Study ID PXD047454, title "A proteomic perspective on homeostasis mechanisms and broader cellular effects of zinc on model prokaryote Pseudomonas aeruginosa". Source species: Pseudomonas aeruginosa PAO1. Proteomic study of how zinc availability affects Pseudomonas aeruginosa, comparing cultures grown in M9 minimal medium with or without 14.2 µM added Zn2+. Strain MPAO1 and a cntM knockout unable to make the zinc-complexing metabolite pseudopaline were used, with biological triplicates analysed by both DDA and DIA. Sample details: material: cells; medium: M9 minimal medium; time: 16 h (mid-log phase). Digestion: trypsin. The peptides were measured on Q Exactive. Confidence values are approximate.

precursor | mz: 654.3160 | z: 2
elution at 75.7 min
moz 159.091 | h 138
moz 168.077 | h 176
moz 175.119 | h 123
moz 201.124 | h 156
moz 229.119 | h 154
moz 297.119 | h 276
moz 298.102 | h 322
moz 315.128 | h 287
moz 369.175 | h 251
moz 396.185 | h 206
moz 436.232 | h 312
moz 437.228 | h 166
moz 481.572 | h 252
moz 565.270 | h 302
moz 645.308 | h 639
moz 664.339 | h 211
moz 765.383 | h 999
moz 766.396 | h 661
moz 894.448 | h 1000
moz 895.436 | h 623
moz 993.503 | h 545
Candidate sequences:
1. QGEVETVEFNR	99%
PTMs: none
Formula: C55H86N16O21
Monoisotopic mass: 1306.6153 Da
Precursor error: +1.6 ppm
Protein: PmbA protein (pmbA, Q9HVU9)
Protein positions: 51-61
Measured neutral mass: 1306.617 Da
Order taken from the database: Q1-E3, F9-N10
Identified fragments: {"168.077": "b2-H2O", "175.119": "y1", "201.124": "int. TV", "229.119": "int. EV", "297.119": "b3-H2O", "298.102": "b3-NH3", "315.128": "b3", "396.185": "b4-H2O", "436.232": "y3", "565.270": "y4", "645.308": "parent-H2O++", "664.339": "y5", "765.383": "y6", "894.448": "y7", "993.503": "y8"}